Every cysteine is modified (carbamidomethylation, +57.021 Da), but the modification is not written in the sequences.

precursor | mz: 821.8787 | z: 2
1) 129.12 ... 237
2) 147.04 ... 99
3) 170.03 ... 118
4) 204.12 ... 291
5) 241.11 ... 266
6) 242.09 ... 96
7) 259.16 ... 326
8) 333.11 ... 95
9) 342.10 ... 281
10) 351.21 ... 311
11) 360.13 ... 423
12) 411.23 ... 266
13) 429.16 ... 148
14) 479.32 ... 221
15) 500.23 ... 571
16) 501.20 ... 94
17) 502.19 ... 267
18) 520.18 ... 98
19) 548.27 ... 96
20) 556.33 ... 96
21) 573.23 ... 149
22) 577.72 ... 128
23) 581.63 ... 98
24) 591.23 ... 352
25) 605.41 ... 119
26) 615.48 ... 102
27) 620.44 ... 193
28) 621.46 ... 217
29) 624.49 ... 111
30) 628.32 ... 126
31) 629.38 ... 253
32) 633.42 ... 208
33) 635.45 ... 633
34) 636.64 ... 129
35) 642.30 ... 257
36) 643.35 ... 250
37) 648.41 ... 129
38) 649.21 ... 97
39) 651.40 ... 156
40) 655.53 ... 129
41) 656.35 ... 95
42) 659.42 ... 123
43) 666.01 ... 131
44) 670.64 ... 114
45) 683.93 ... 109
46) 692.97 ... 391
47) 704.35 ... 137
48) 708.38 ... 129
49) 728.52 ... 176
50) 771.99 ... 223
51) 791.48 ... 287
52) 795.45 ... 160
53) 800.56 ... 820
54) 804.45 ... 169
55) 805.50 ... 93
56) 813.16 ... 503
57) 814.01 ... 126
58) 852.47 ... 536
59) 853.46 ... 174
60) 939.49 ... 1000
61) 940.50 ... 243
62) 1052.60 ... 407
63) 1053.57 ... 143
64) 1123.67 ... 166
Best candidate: [+43.0058]-GSATCALSGSNDKFGK (85%)
Calculated monoisotopic mass: 1641.7417 Da; Mass error: +0.7 ppm; Intensity explained: 57%; Backbone bonds with an ion: 14 of 15; Order taken from the database: N11-D12
Fragment annotation: y1 = 147.04, y2 = 204.12, y3 = 351.21, y4 = 479.32, y6 = 708.38, y7 = 795.45, y8 = 852.47, y9 = 939.49, y10 = 1052.60, y11 = 1123.67, y12^2 = 642.30, y13^2 = 692.97, y14^2 = 728.52, y15^2 = 771.99, b3 = 259.16, b4 = 360.13, b5 = 520.18, b6 = 591.23, b7 = 704.35, b8 = 791.48, y1-H2O = 129.12, b2-H2O = 170.03, b3-H2O = 241.11, b4-H2O = 342.10, b5-H2O = 502.19, b6-H2O = 573.23, parent-H2O^2 = 813.16, y8 M+1 = 853.46, y9 M+1 = 940.50, y10 M+1 = 1053.57

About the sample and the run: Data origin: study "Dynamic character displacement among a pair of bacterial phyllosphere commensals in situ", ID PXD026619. Species listed for the study: Rhizobium sp. Leaf68 and Sphingomonas sp. Leaf257. Two leaf commensal bacteria, Sphingomonas Leaf257 and Rhizobium Leaf68, were recovered from Arabidopsis phyllosphere after mono- or co-colonization and their proteomes compared. Growth on agar served as a reference to in planta conditions. The aim was to test whether co-occurrence shifts proteome allocation. The peptides come from proteins digested with trypsin. Instrument: Orbitrap Fusion, HCD. MS2 resolution: low (0.5 m/z tolerance).